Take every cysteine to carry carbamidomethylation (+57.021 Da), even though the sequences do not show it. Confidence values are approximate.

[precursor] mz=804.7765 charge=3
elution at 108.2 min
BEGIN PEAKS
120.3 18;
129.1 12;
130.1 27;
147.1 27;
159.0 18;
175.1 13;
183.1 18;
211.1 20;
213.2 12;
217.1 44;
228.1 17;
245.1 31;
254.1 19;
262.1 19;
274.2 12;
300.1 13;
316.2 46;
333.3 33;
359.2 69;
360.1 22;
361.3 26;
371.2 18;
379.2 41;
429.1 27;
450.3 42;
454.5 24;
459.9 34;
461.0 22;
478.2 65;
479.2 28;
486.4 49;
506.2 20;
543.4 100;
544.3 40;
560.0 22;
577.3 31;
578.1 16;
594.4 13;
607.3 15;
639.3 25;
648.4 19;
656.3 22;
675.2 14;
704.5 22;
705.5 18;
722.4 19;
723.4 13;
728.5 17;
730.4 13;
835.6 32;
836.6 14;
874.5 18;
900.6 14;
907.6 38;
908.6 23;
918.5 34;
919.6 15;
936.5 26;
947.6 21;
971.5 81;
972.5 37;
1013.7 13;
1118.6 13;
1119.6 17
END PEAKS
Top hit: QPLGVVAGITPFNFPAM[Oxidation]IPLWK, 99%
Molecular formula: C117H178N26O27S; Calculated monoisotopic mass: 2411.3075 Da; Mass error: +0.1 ppm; Explained intensity: 45%; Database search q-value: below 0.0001; Protein match: methylmalonate-semialdehyde dehydrogenase (CoA acylating) (mmsA, I7F8Q0); Position in protein: 139-160; Precursor neutral mass: 2411.308 Da
Peak assignments:
147.1: y1
333.3: y2
543.4: y4
656.3: y5
971.5: y8
486.4: y8²⁺
1118.6: y9
560.0: y9²⁺
594.4: b6
722.4: b8
835.6: b9
936.5: b10
129.1: y1-H2O
130.1: y1-NH3
379.2: b4-NH3
577.3: b6-NH3
704.5: b8-H2O
918.5: b10-H2O
874.5: y7 or y15²⁺
120.3: immonium F
159.0: immonium W
544.3: y4 iso1
836.6: b9 iso1
919.6: b10-H2O iso1
972.5: y8 iso1

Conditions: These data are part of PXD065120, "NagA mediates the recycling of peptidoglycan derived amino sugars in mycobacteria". Sample origin: Mycolicibacterium smegmatis. Digested with trypsin. The instrument used was Orbitrap Fusion. Fragment masses are of low resolution, good to about 0.5 m/z.